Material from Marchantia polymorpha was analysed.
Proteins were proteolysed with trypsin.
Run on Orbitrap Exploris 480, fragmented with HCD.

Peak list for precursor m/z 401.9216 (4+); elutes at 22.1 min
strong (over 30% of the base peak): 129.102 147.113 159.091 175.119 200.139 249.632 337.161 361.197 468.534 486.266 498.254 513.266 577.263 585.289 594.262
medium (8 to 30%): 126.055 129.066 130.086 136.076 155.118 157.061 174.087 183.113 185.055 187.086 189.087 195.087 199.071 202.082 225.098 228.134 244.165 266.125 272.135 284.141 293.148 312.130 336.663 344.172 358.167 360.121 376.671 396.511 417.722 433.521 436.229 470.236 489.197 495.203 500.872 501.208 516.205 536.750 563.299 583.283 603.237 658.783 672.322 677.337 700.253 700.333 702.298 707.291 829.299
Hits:
1) SNSEDRDESSHWR: 0.99
Modified residues: none | Chemical formula: C63H93N23O27 | Monoisotopic mass: 1603.6611 Da | Bonds covered: 9 of 12 | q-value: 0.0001 | Stretches of unproven order: S1-N2, R6-E8
Assignments:
361.197	y(2)
159.091	Imm-W
175.119	y(1)
249.632	y(3) 2+
498.254	y(3)
468.534	y(11) 3+
585.289	y(4)
594.262	y(9) 2+
293.148	y(4) 2+
396.511	y(9) 3+
185.055	b(2)-NH3
536.750	y(8) 2+
202.082	b(2)
672.322	y(5)
658.783	y(10) 2+
174.087	a(2)
284.141	y(4)-H2O 2+
272.135	int(DR)
516.205	int(EDRD)
336.663	y(5) 2+
225.098	int(SH)
344.172	y(2)-NH3
358.167	y(8) 3+
312.130	int(SSH)
702.298	y(11) 2+